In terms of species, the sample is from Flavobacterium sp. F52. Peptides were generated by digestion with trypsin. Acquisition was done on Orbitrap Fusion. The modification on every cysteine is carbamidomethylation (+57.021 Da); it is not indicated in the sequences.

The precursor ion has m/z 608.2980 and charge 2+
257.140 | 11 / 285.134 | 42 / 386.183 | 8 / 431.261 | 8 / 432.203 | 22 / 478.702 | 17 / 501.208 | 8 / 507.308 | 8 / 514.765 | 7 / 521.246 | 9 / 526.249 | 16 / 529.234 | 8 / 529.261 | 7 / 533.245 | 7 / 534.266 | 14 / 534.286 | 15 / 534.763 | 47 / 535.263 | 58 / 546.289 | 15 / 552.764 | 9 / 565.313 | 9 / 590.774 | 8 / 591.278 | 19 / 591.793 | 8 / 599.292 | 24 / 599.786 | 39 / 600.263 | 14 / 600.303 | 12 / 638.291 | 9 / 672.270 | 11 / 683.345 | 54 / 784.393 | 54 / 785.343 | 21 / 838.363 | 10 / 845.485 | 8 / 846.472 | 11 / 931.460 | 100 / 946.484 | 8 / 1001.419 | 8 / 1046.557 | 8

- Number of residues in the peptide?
  Residue count: 10.

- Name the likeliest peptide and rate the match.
  FHFTHDNGIK - 99%

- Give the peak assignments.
  a2 = 257.14, b2 = 285.13, int. HFT = 386.18, y4 = 431.26, b3 = 432.20, b8^2 = 478.70, int. FTHD = 501.21, y5-17 = 529.26, b4 = 533.25, y9^2 = 534.76, y9^2 iso1 = 535.26, y5 = 546.29, precursor-18^2 = 599.29, precursor-17^2 = 599.79, y6 = 683.35, y7 = 784.39, b6 = 785.34, y8 = 931.46